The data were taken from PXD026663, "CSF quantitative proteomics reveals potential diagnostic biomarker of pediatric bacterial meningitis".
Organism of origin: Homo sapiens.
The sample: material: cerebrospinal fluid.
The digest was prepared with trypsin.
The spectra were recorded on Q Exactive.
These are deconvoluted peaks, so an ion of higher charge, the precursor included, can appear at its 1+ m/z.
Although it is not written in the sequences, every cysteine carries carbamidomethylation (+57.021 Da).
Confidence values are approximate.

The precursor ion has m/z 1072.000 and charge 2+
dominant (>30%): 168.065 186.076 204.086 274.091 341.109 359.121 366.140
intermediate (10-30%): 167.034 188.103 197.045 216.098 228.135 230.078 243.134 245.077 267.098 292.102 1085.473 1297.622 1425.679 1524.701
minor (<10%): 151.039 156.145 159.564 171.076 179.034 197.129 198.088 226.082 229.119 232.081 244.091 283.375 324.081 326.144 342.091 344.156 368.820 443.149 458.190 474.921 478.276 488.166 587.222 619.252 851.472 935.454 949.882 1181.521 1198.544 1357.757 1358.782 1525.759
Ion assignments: [(188.103, "a2"), (198.088, "b2-H2O"), (216.098, "b2"), (243.134, "y2-H2O"), (326.144, "b3-H2O"), (344.156, "b3"), (619.252, "y5"), (1085.473, "b9"), (1181.521, "b10-NH3"), (1198.544, "b10"), (1297.622, "b11"), (1425.679, "b12")]
Peptide call: NTQNDFEVHIVQVENDEI
Est. probability: 0.90
Mods: none | Molecular formula: C91H139N25O35 | Intensity explained: 18% | Bond coverage: 7 of 17 | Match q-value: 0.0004 | From protein: Cell growth regulator with EF hand domain protein 1 (CGREF1, Q99674) | Neutral mass: 2141.985 Da